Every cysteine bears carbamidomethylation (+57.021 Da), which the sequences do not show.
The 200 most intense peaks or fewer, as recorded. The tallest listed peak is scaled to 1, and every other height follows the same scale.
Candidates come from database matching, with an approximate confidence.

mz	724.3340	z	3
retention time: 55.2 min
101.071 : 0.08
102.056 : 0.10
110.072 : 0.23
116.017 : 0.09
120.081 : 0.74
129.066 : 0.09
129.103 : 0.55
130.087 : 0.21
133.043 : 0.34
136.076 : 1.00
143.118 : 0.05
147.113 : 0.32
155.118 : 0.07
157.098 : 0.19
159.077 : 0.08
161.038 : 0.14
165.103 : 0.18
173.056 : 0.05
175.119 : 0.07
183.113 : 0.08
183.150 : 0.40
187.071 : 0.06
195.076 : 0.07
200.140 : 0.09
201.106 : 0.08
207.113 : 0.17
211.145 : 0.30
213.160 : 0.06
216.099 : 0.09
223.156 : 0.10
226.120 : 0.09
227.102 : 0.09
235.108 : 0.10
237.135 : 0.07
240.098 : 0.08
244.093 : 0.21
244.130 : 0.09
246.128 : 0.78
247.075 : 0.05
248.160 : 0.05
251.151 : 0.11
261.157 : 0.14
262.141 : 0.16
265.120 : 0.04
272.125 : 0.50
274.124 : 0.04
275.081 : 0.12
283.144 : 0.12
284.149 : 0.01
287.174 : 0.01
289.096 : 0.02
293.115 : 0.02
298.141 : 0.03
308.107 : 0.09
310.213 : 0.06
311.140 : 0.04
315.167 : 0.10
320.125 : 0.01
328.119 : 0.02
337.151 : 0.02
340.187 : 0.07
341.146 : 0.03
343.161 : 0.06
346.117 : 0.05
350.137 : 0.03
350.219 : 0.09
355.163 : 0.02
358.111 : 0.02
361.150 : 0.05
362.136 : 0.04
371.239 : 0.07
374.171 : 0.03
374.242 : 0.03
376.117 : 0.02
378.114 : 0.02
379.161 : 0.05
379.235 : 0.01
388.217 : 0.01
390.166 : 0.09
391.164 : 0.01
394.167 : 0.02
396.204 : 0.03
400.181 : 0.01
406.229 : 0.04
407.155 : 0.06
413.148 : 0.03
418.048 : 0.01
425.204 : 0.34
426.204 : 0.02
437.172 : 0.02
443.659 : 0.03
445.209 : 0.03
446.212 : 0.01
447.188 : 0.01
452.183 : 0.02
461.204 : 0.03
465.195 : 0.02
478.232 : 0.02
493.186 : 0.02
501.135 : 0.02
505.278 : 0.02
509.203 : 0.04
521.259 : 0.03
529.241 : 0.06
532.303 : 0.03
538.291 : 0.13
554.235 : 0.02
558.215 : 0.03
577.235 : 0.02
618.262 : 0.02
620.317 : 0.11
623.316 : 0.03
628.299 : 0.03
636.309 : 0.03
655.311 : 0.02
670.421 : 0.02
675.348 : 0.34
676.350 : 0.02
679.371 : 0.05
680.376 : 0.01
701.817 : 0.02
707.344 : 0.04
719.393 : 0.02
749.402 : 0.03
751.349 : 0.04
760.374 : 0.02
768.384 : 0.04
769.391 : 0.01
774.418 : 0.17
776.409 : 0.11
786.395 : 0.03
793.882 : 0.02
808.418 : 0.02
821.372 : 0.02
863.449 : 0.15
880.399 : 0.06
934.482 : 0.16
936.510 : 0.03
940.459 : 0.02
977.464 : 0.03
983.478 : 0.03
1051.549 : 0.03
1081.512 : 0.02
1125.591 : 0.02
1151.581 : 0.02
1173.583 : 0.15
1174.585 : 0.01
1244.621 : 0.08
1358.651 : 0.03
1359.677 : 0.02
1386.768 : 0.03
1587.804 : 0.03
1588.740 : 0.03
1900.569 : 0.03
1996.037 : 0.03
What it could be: {"VGDAYFCNAGDNIVHIYDK": "99%"}
Modifications: only the fixed ones | Molecular formula: C96H139N25O31S | Monoisotopic mass: 2169.9790 Da | Error: +0.6 ppm | Matched intensity: 57% | Backbone bonds with an ion: 11 of 18 | Protein match: HAMP domain-containing protein (HMPREF9195_00370, A0AA87NNC3) | Position in protein: 503-521 | Residues the ladder does not order: V1-G2, Y5-N8, G10-I13
What each peak is: 101.071 AG-CO internal, 110.072 immonium H, 120.081 immonium F, 129.066 AG internal, 129.103 a(2), 130.087 y(1)-NH3, 133.043 immonium C(cam), 136.076 immonium Y, 147.113 y(1), 157.098 b(2), 159.077 DA-CO internal, 173.056 GD internal, 187.071 DA internal, 207.113 AY-CO internal, 213.160 IV internal, 223.156 HI-CO internal, 235.108 AY internal, 237.135 VH internal, 244.093 GDA internal, 244.130 a(3), 251.151 HI internal, 262.141 y(2), 272.125 b(3), 275.081 CN internal, 283.144 YF-CO internal, 284.149 YF-CO internal 13C, 308.107 FC internal, 311.140 YF internal, 315.167 a(4), 343.161 b(4), 346.117 CNA internal, 350.137 DAY internal, 350.219 IVH internal, 400.181 GDNI internal, 407.155 GDAY internal, 425.204 y(3), 426.204 y(3) 13C, 493.186 FCNA internal, 521.259 y(4)-NH3, 529.241 HIYD internal, 538.291 y(4), 675.348 y(5), 676.350 y(5) 13C, 751.349 y(13)-NH3(2+), 774.418 y(6), 1173.583 y(10), 1174.585 y(10) 13C, 1244.621 y(11)
Probable second peptide in the scan: CIPIVADSYVDKEFGTGAVK/3 at m/z 723.70, with 274.124 b(2), 374.242 y(4), 769.391 b(7), 808.418 y(8), 1051.549 y(10)

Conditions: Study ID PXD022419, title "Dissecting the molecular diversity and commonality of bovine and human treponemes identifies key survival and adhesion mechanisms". The sample: material: cell pellet. Protease: trypsin. The instrument was Q Exactive.